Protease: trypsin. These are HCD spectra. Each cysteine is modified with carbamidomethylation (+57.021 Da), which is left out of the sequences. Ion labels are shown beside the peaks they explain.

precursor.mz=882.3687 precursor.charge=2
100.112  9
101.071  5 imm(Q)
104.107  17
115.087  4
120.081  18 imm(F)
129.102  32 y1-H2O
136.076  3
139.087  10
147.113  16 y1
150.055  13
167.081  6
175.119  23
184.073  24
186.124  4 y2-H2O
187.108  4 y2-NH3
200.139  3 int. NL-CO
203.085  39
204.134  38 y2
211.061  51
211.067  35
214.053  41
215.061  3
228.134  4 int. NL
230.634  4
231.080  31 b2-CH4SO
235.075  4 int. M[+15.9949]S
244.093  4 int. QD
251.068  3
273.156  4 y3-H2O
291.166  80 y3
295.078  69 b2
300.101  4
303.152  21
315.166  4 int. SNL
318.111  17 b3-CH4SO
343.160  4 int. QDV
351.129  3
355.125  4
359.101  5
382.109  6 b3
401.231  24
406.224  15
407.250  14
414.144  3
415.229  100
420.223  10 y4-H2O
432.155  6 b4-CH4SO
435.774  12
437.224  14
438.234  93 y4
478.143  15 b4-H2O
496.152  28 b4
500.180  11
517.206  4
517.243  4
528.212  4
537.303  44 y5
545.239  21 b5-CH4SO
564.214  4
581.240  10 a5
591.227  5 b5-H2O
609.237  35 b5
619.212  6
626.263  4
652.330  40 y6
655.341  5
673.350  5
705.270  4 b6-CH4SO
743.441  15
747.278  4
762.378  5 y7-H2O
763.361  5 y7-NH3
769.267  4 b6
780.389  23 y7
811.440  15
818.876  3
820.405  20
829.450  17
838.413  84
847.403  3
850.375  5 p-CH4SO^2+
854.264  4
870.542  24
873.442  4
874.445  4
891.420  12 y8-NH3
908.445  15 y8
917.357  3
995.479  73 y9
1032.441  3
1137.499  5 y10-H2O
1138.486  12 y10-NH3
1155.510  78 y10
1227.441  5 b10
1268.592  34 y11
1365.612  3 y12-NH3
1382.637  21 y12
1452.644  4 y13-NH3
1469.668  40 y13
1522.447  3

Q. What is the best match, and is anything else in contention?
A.
- M[+15.9949]M[+15.9949]SNLCSQQDVFSGK	probable, 90%